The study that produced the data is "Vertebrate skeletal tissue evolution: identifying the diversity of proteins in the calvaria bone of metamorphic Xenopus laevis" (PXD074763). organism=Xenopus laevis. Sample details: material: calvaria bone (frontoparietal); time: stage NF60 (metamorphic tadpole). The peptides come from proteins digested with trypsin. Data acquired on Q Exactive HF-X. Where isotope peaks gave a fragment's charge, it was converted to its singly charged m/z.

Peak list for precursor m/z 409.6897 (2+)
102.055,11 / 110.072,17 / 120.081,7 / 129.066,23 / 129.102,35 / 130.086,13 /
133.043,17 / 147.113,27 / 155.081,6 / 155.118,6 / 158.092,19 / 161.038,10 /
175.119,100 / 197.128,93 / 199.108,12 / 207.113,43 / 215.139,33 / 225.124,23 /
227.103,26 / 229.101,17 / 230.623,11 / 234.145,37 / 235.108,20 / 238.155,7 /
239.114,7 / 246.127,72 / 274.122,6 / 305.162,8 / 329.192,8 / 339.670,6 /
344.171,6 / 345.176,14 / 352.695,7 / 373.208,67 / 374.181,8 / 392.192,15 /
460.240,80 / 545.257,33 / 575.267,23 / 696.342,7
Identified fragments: 147.113 -> y1 +K, 373.208 -> y3 +PE, 545.257 -> y5 +GD, 274.122 -> b2 +C[Carbamidomethyl]I, 129.102 -> y1-H2O, 130.086 -> y1-NH3, 133.043 -> a1, 246.127 -> a2, 102.055 -> imm. E
Best candidate: C[Carbamidomethyl]IGDPEK
Certainty: 0.80